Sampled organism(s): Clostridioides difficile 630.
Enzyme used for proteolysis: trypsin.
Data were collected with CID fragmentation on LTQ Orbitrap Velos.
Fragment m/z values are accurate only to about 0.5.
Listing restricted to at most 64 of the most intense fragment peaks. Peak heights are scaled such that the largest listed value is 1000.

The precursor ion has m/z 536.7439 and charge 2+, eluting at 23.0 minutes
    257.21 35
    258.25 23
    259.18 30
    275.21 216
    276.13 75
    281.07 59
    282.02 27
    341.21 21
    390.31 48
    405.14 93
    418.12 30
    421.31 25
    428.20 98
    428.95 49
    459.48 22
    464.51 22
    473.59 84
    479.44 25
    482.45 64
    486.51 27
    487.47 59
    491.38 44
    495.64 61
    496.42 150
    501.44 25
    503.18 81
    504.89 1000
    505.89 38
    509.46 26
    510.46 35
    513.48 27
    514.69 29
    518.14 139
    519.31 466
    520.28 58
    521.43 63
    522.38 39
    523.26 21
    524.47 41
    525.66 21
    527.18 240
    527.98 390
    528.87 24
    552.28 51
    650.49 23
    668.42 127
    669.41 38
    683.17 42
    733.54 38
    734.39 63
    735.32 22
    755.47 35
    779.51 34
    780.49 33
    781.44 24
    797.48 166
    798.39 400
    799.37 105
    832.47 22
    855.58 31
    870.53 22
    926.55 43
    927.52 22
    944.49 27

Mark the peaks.
257.21 y2-H2O | 259.18 b2-NH3 | 275.21 y2 | 390.31 y3 | 405.14 b3 | 521.43 y4 | 527.98 p-H2O 2+ | 552.28 b4 | 650.49 y5-H2O | 668.42 y5 | 669.41 y5 iso1 | 779.51 y6-H2O | 797.48 y6 | 798.39 b6 | 799.37 b6 iso1 | 926.55 b7 | 927.52 b7 iso1

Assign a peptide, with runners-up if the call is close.
M[Oxidation]QEFMDKK, 99%

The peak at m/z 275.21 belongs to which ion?
m/z 275.21 is identified as y2, representing the last 2 residues (KK), charge 1+.

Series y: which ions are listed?
y2, y3, y4, y5 and y6.

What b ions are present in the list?
b3, b4, b6 and b7.